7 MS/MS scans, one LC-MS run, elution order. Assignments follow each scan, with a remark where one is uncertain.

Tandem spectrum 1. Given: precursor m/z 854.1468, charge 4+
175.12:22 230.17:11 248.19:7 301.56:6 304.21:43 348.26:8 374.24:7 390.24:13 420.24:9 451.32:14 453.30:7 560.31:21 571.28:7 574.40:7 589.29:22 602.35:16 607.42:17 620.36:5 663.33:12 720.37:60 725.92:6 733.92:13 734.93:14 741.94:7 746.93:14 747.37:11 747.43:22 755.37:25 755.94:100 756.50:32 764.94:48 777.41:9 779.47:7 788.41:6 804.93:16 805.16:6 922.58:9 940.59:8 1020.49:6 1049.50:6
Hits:
- (+304.21)-S(+79.97)LDGEFSRPASVS(+79.97)ENHDAGPDGDK(+304.21)R at M+2 [very weak]
- (+304.21)-S(+79.97)LDGEFS(+79.97)RPASVSENHDAGPDGDK(+304.21)R at M+2 [very weak]
- (+304.21)-S(+79.97)LDGEFSRPAS(+79.97)VSENHDAGPDGDK(+304.21)R at M+2 [very weak]
The fragments leave the site open.
Assignments (best match):
175.12 22 y1
230.17 11 ?
248.19 7 ?
301.56 6 ?
304.21 43 y2 2+
348.26 8 ?
374.24 7 ?
390.24 13 y4 2+
420.24 9 ?
451.32 14 ?
453.30 7 ?
560.31 21 y8 2+
571.28 7 ?
574.40 7 ?
589.29 22 ?
602.35 16 b3-H3PO4
607.42 17 y2
620.36 5 ?
663.33 12 ?
720.37 60 ?
725.92 6 ?
733.92 13 ?
734.93 14 ?
741.94 7 ?
746.93 14 ?
747.37 11 ?
747.43 22 ?
755.37 25 ?
755.94 100 ?
756.50 32 ?
764.94 48 ?
777.41 9 ?
779.47 7 y4
788.41 6 b5-H3PO4
804.93 16 ?
805.16 6 ?
922.58 9 ?
940.59 8 ?
1020.49 6 ?
1049.50 6 ?

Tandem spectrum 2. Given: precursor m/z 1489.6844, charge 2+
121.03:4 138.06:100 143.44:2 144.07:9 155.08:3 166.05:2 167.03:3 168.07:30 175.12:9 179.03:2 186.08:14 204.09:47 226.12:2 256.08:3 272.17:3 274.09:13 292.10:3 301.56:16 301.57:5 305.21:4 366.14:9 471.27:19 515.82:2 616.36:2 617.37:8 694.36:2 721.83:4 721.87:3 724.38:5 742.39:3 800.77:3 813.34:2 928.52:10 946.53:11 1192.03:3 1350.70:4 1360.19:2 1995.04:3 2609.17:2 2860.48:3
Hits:
- (+304.21)-SRSPVDS(+79.97)PVPASM(+15.99)FAPEPSS(+79.97)PGAAR at M+1 [very weak]
- (+304.21)-SRS(+79.97)PVDSPVPASM(+15.99)FAPEPSS(+79.97)PGAAR at M+1 [very weak]
- (+304.21)-SRS(+79.97)PVDS(+79.97)PVPASM(+15.99)FAPEPSSPGAAR at M+1 [very weak]
- (+304.21)-SRSPVDS(+79.97)PVPAS(+79.97)M(+15.99)FAPEPSSPGAAR at M+1 [very weak]
The fragments leave the site open.
Assignments (best match):
121.03 4 ?
138.06 100 ?
143.44 2 ?
144.07 9 ?
155.08 3 ?
166.05 2 ?
167.03 3 ?
168.07 30 ?
175.12 9 y1
179.03 2 ?
186.08 14 ?
204.09 47 ?
226.12 2 ?
256.08 3 ?
272.17 3 ?
274.09 13 ?
292.10 3 ?
301.56 16 ?
301.57 5 ?
305.21 4 cleaved tag
366.14 9 ?
471.27 19 y5
515.82 2 ?
616.36 2 ?
617.37 8 b3-H2O
694.36 2 ?
721.83 4 ?
721.87 3 ?
724.38 5 y8-H3PO4
742.39 3 ?
800.77 3 ?
813.34 2 ?
928.52 10 b6-H2O
946.53 11 b6
1192.03 3 ?
1350.70 4 ?
1360.19 2 ?
1995.04 3 ?
2609.17 2 ?
2860.48 3 ?

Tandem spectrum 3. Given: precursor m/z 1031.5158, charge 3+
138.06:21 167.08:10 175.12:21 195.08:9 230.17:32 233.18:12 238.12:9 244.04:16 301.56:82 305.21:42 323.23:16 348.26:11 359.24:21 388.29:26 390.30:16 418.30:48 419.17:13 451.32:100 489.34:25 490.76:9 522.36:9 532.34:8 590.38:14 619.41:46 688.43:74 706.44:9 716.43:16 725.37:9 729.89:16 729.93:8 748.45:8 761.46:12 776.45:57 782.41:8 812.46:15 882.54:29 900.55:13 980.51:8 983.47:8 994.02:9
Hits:
- (+304.21)-LATGEPAS(+79.97)PHDSLGHSGLPPS(+79.97)PAK(+304.21) at M+1 [moderate]
- (+304.21)-LATGEPAS(+79.97)PHDSLGHS(+79.97)GLPPSPAK(+304.21) at M+1 [very weak]
The fragments leave the site open.
Source protein: Voltage-dependent P/Q-type calcium channel subunit alpha-1A (Cacna1a, P97445)
Assignments (best match):
138.06 21 ?
167.08 10 ?
175.12 21 ?
195.08 9 ?
230.17 32 ?
233.18 12 ?
238.12 9 ?
244.04 16 ?
301.56 82 ?
305.21 42 cleaved tag
323.23 16 ?
348.26 11 ?
359.24 21 ?
388.29 26 ?
390.30 16 a1
418.30 48 b1
419.17 13 ?
451.32 100 y1
489.34 25 b2
490.76 9 y6 2+
522.36 9 y2
532.34 8 ?
590.38 14 b3
619.41 46 y3
688.43 74 y4-H3PO4
706.44 9 ?
716.43 16 ?
725.37 9 b12-H3PO4 2+
729.89 16 ?
729.93 8 ?
748.45 8 a5
761.46 12 ?
776.45 57 b5
782.41 8 ?
812.46 15 ?
882.54 29 y6-H3PO4
900.55 13 ?
980.51 8 y6
983.47 8 ?
994.02 9 ?

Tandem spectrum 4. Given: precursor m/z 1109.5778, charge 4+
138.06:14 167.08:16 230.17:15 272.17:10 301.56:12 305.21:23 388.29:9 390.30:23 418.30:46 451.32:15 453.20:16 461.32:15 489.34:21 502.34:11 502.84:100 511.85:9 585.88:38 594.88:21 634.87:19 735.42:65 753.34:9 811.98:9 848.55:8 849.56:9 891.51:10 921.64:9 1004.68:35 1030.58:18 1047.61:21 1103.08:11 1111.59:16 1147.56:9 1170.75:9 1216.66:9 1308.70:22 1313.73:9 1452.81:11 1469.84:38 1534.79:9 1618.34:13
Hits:
- (+304.21)-IAK(+304.21)TPS(+79.97)PPEEPSPLPSPT(+79.97)ASPN(+0.98)HTLAPASPAPVRPR at M+1 [very weak]
- (+304.21)-IAK(+304.21)T(+79.97)PS(+79.97)PPEEPSPLPSPTASPNHTLAPASPAPVRPR at M+2 [very weak]
- (+304.21)-IAK(+304.21)T(+79.97)PSPPEEPSPLPS(+79.97)PTASPNHTLAPASPAPVRPR at M+2 [very weak]
Assignments (best match):
138.06 14 ?
167.08 16 ?
230.17 15 ?
272.17 10 y2
301.56 12 ?
305.21 23 cleaved tag
388.29 9 ?
390.30 23 a1
418.30 46 b1
451.32 15 ?
453.20 16 internal-PPEE
461.32 15 b3 2+
489.34 21 b2
502.34 11 ?
502.84 100 b4-H2O 2+
511.85 9 b4 2+
585.88 38 ?
594.88 21 b6-H3PO4 2+
634.87 19 b6-H2O 2+
735.42 65 y14 2+
753.34 9 ?
811.98 9 ?
848.55 8 ?
849.56 9 ?
891.51 10 ?
921.64 9 b3
1004.68 35 b4-H2O
1030.58 18 y10-NH3
1047.61 21 y10
1103.08 11 ?
1111.59 16 ?
1147.56 9 ?
1170.75 9 ?
1216.66 9 ?
1308.70 22 ?
1313.73 9 ?
1452.81 11 y14-NH3
1469.84 38 y14
1534.79 9 ?
1618.34 13 ?

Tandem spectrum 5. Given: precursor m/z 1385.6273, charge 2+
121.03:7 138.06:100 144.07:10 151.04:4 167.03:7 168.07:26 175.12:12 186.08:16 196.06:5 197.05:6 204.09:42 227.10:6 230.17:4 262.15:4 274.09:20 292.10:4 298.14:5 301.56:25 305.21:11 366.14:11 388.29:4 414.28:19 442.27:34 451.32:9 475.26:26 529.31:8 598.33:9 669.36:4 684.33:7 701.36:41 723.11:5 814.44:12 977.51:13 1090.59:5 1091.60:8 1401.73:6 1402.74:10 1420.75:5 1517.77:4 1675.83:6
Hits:
- (+304.21)-HSS(+79.97)ATESADS(+79.97)IEIYIPEAQTR at M+1 [weak]
- (+304.21)-HSSATES(+79.97)ADS(+79.97)IEIYIPEAQTR at M+1 [very weak]
- (+304.21)-HSSAT(+79.97)ESADS(+79.97)IEIYIPEAQTR at M+1 [very weak]
- (+304.21)-HSS(+79.97)AT(+79.97)ESADSIEIYIPEAQTR at M+1 [very weak]
The fragments leave the site open.
Source protein: Disks large-associated protein 3 (Dlgap3, Q6PFD5)
Assignments (best match):
121.03 7 ?
138.06 100 ?
144.07 10 ?
151.04 4 ?
167.03 7 ?
168.07 26 ?
175.12 12 y1
186.08 16 ?
196.06 5 ?
197.05 6 ?
204.09 42 ?
227.10 6 ?
230.17 4 ?
262.15 4 ?
274.09 20 ?
292.10 4 ?
298.14 5 internal-PEA
301.56 25 ?
305.21 11 cleaved tag
366.14 11 ?
388.29 4 ?
414.28 19 a1
442.27 34 b1
451.32 9 ?
475.26 26 y4
529.31 8 b2
598.33 9 b3-H3PO4
669.36 4 b4-H3PO4
684.33 7 y6-NH3
701.36 41 y6
723.11 5 ?
814.44 12 y7
977.51 13 y8
1090.59 5 y9
1091.60 8 y9 M+1
1401.73 6 y12-H3PO4
1402.74 10 y12-H3PO4 M+1
1420.75 5 ?
1517.77 4 ?
1675.83 6 ?

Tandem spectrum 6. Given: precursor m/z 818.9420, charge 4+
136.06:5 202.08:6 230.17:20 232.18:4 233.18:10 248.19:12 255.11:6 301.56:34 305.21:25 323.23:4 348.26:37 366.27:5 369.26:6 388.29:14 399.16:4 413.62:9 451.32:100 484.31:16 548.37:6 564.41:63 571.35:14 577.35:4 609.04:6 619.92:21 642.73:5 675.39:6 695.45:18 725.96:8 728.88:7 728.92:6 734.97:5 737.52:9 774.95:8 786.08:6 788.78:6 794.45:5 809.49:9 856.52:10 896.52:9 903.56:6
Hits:
- (+304.21)-K(+304.21)K(+304.21)S(+79.97)PDFNLTGS(+79.97)QSNMLK(+304.21) at M+1 [weak]
- (+304.21)-K(+304.21)K(+304.21)S(+79.97)PDFNLT(+79.97)GSQSNMLK(+304.21) at M+1 [weak]
The fragments leave the site open.
Source protein: Glutamate receptor ionotropic, NMDA 2A (Grin2a, P35436)
Assignments (best match):
136.06 5 ?
202.08 6 internal-SN
230.17 20 ?
232.18 4 ?
233.18 10 ?
248.19 12 ?
255.11 6 ?
301.56 34 ?
305.21 25 cleaved tag
323.23 4 ?
348.26 37 ?
366.27 5 ?
369.26 6 b1 2+
388.29 14 ?
399.16 4 ?
413.62 9 ?
451.32 100 y1
484.31 16 ?
548.37 6 ?
564.41 63 y2
571.35 14 ?
577.35 4 ?
609.04 6 ?
619.92 21 b3-H3PO4 2+
642.73 5 ?
675.39 6 b9 3+
695.45 18 y3
725.96 8 b5-H3PO4 2+
728.88 7 ?
728.92 6 ?
734.97 5 ?
737.52 9 b1
774.95 8 b5 2+
786.08 6 ?
788.78 6 ?
794.45 5 ?
809.49 9 y4
856.52 10 b7-H3PO4 2+
896.52 9 y5
903.56 6 ?

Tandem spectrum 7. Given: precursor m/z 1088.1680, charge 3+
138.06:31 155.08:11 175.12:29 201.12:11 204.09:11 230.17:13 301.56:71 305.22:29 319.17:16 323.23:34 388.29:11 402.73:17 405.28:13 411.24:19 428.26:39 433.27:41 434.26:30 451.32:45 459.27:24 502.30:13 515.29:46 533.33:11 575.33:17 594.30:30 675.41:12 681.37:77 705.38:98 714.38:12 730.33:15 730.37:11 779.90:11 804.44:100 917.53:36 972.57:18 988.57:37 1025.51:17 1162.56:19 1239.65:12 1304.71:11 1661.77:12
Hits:
- (+304.21)-QPS(+79.97)RESTDGSINSYSS(+79.97)EGNLIFPGVR at M+1 [very weak]
- (+304.21)-QPS(+79.97)RESTDGSINSYS(+79.97)SEGNLIFPGVR at M+1 [very weak]
- (+304.21)-QPSRES(+79.97)TDGSINSYSS(+79.97)EGNLIFPGVR at M+1 [very weak]
- (+304.21)-QPSRES(+79.97)TDGSINSYS(+79.97)SEGNLIFPGVR at M+1 [very weak]
The fragments leave the site open.
Assignments (best match):
138.06 31 ?
155.08 11 ?
175.12 29 y1
201.12 11 ?
204.09 11 ?
230.17 13 ?
301.56 71 ?
305.22 29 cleaved tag
319.17 16 ?
323.23 34 ?
388.29 11 ?
402.73 17 ?
405.28 13 a1
411.24 19 y4-NH3
428.26 39 y4
433.27 41 b1
434.26 30 ?
451.32 45 ?
459.27 24 ?
502.30 13 ?
515.29 46 ?
533.33 11 ?
575.33 17 y5
594.30 30 b8-H3PO4 2+
675.41 12 ?
681.37 77 ?
705.38 98 ?
714.38 12 ?
730.33 15 ?
730.37 11 ?
779.90 11 b12-H3PO4 2+
804.44 100 ?
917.53 36 ?
972.57 18 y9
988.57 37 ?
1025.51 17 ?
1162.56 19 ?
1239.65 12 ?
1304.71 11 ?
1661.77 12 ?

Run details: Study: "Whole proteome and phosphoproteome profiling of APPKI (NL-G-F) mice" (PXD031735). Species sampled: Mus musculus. Brain proteome and phosphoproteome of APP knock-in (NL-G-F) mice were profiled with TMT labelling and compared with wild type controls to understand molecular changes in amyloid pathology. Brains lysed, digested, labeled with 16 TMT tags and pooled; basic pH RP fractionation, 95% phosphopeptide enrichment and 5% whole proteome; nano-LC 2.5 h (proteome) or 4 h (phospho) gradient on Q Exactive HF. Protease used: trypsin. The spectra come from Q Exactive HF, and fragmentation was by HCD.